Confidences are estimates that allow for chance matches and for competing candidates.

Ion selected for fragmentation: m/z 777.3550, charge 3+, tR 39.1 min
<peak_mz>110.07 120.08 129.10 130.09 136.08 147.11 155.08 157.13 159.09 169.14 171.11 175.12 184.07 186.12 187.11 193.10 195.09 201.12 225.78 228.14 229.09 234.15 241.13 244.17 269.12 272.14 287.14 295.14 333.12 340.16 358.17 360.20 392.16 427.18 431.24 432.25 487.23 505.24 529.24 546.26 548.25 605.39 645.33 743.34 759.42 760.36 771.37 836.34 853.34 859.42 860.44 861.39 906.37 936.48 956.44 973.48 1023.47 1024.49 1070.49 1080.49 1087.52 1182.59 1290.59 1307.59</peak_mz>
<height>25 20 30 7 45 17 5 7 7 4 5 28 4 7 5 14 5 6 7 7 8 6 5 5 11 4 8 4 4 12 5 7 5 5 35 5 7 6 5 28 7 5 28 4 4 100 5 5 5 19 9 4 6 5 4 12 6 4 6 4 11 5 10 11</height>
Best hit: AGGTAFSNM(ox)AVGYNNVDVDAANR
ID confidence: firm
Chemical formula: C96H148N30O36S
Theoretical neutral mass: 2329.0393 Da
Matched intensity: 68%
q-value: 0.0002
Neutral mass: 2329.043 Da
Fragment matches: [(120.08, "immonium F"), (136.08, "immonium Y"), (171.11, "int AV"), (175.12, "y1"), (228.14, "int AVG"), (229.09, "int NN"), (269.12, "b4-H2O"), (272.14, "y2-NH3"), (287.14, "b4"), (333.12, "int NM(ox)A"), (340.16, "b5-H2O"), (358.17, "b5"), (360.20, "y3"), (392.16, "int YNN"), (431.24, "y4"), (487.23, "y9^2+"), (505.24, "b6"), (529.24, "y5-NH3"), (546.26, "y5"), (645.33, "y6"), (743.34, "y7-NH3"), (760.36, "y7"), (853.34, "b9"), (859.42, "y8"), (861.39, "y16-NH3^2+"), (906.37, "b10-H2O"), (956.44, "y9-NH3"), (973.48, "y9"), (1023.47, "b11"), (1070.49, "y10-NH3"), (1080.49, "b12"), (1087.52, "y10"), (1290.59, "y12-NH3"), (1307.59, "y12")]

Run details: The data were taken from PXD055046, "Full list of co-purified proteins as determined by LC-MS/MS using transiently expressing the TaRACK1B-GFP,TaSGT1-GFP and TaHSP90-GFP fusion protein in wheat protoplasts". The sample was taken from Triticum aestivum. Recorded for this sample: material: protoplasts; genotype: transient expression of TaSGT1-GFP; treatment: bait TaSGT1-GFP; time: 16 h after transfection; extract: immunoprecipitation eluate. The digesting enzyme was trypsin. Fragmented by HCD.